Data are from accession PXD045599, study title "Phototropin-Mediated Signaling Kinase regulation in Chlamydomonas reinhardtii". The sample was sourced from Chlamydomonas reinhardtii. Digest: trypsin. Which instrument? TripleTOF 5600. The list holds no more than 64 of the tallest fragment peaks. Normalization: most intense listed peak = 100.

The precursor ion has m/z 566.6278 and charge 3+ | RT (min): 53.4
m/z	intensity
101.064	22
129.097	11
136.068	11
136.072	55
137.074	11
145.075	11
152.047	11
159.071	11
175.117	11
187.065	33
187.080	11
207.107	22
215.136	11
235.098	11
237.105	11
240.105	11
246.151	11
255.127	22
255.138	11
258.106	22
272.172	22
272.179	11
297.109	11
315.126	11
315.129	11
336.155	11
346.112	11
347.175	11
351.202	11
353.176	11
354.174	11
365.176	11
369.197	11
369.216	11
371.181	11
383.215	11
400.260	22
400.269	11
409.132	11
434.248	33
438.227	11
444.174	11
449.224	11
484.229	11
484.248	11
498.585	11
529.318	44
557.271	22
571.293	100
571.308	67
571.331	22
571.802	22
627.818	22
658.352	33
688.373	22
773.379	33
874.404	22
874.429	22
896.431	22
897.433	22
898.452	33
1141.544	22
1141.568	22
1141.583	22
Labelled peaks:
mz,ion
175.117,y1
272.172,y2
400.269,y3
529.318,y4
658.352,y5
773.379,y6
874.429,y7
1141.583,y10
571.293,y10++
315.129,b3
444.174,b4
369.216,internal PGLT
Candidate sequences:
1) GEQELPGLTDEEKPR, probability 0.99
Mods: none; Molecular formula: C71H116N20O28; Error: +20.5 ppm; Share of listed intensity explained: 27%; Bond coverage: 10 of 14; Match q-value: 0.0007; Source protein: 40S ribosomal protein S6 (CHLRE_09g400650v5, A8J1G8); Taxon: Chlamydomonas reinhardtii